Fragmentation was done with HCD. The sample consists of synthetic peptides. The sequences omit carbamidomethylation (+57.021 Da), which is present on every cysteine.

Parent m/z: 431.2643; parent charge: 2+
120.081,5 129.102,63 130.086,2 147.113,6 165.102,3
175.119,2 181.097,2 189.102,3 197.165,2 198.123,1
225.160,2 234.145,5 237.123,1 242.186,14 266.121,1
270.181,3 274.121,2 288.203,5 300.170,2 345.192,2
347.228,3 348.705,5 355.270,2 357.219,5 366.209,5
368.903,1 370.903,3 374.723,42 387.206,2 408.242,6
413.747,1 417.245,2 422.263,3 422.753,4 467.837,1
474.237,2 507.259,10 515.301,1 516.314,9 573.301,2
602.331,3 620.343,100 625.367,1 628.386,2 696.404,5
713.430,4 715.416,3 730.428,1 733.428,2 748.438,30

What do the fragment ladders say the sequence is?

The precursor is at m/z 431.2643, its charge is 2+, and its neutral mass is 860.514 Da.

y ladder, read from the C-terminal end, beginning with water plus a proton (19.018):
y1 147.113: +128.095 = K
y2 234.145: +87.032 = S
y3 347.228: +113.083 = L/I
y4 507.259: +160.031 = C(+57.02)
y5 620.343: +113.084 = L/I
y6 748.438: +128.095 = K
What remains between the final y ion and the whole peptide (MH+)? 113.08 = L/I

b ladder, read from the N-terminal end, beginning with a proton (1.007):
b2 242.186: +241.179 = possibly K + L/I
b3 355.270: +113.084 = L/I
b4 515.301: +160.031 = C(+57.02)
b5 628.386: +113.085 = L/I
b6 715.416: +87.030 = S
Last b ion to MH+ minus water: 128.09 = K

Peptide match IKLCLSK; calc. mass 860.515 Da. Telling L from I takes more than these masses.

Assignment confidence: 0.99
Fragment annotation:
- y1-H2O+, 129.102
- y1-NH3+, 130.086
- y1+, 147.113
- b2-NH3+, 225.160
- y2+, 234.145
- b2+, 242.186
- int. LC, 274.121
- y3+, 347.228
- b3+, 355.270
- y6-NH3++, 366.209
- y6++, 374.723
- int. LCL, 387.206
- precursor-H2O++, 422.263
- precursor-NH3++, 422.753
- int. LCLS, 474.237
- y4+, 507.259
- b4+, 515.301
- y5-H2O+, 602.331
- y5+, 620.343
- b5+, 628.386
- b6+, 715.416
- y6-H2O+, 730.428
- y6+, 748.438